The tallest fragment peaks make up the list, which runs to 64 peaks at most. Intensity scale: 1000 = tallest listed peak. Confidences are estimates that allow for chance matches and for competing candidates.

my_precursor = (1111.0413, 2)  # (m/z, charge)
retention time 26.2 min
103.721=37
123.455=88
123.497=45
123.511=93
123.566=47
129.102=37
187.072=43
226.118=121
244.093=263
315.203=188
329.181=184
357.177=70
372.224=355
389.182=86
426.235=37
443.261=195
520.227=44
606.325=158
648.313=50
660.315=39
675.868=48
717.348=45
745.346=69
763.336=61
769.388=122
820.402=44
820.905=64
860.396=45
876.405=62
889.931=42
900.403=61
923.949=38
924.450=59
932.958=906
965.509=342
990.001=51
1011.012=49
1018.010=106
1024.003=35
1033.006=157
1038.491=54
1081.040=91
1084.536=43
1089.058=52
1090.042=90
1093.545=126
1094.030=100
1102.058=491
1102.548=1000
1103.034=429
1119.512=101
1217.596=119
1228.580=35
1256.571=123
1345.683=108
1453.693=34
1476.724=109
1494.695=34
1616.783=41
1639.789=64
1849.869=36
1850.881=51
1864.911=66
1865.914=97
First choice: GEGLPQYMKDHPVYYAGPAK [99%]
Modified residues: none
Chemical formula: C102H149N25O29S
Calculated monoisotopic mass: 2220.0674 Da
Precursor mass error: +0.3 ppm
Matched intensity: 55%
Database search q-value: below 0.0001
Protein: Fumarate hydratase class I (Amuc_2144, B2UPS4)
Protein's organism: Akkermansia muciniphila
Neutral mass: 2220.068 Da
Fragment annotation:
103.721=37 unassigned
123.455=88 unassigned
123.497=45 unassigned
123.511=93 unassigned
123.566=47 unassigned
129.102=37 y1-H2O
187.072=43 b2
226.118=121 internal PQ
244.093=263 b3
315.203=188 y3
329.181=184 a4
357.177=70 b4
372.224=355 y4
389.182=86 internal PQY
426.235=37 y5-NH3
443.261=195 y5
520.227=44 unassigned
606.325=158 y6
648.313=50 internal PQYMK
660.315=39 unassigned
675.868=48 unassigned
717.348=45 unassigned
745.346=69 b7
763.336=61 unassigned
769.388=122 y7
820.402=44 y14^2
820.905=64 y14^2 iso1
860.396=45 unassigned
876.405=62 unassigned
889.931=42 unassigned
900.403=61 unassigned
923.949=38 y16-H2O^2
924.450=59 y16-NH3^2
932.958=906 y16^2
965.509=342 y9
990.001=51 unassigned
1011.012=49 unassigned
1018.010=106 y18^2
1024.003=35 unassigned
1033.006=157 unassigned
1038.491=54 unassigned
1081.040=91 unassigned
1084.536=43 unassigned
1089.058=52 unassigned
1090.042=90 unassigned
1093.545=126 unassigned
1094.030=100 unassigned
1102.058=491 unassigned
1102.548=1000 unassigned
1103.034=429 unassigned
1119.512=101 b10
1217.596=119 y11
1228.580=35 a11
1256.571=123 b11
1345.683=108 y12
1453.693=34 unassigned
1476.724=109 y13
1494.695=34 unassigned
1616.783=41 unassigned
1639.789=64 y14
1849.869=36 b16
1850.881=51 b16 iso1
1864.911=66 y16
1865.914=97 y16 iso1

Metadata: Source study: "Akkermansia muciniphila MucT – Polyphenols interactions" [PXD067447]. Organism(s): Akkermansia muciniphila ATCC BAA-835. Sample conditions: strain: MucT (ATCC BAA-835); material: cells; medium: basal medium; treatment: vehicle control; time: 21 h. The proteins underwent trypsin digestion. Fragmentation was carried out by HCD, with Orbitrap Exploris 480 as the instrument.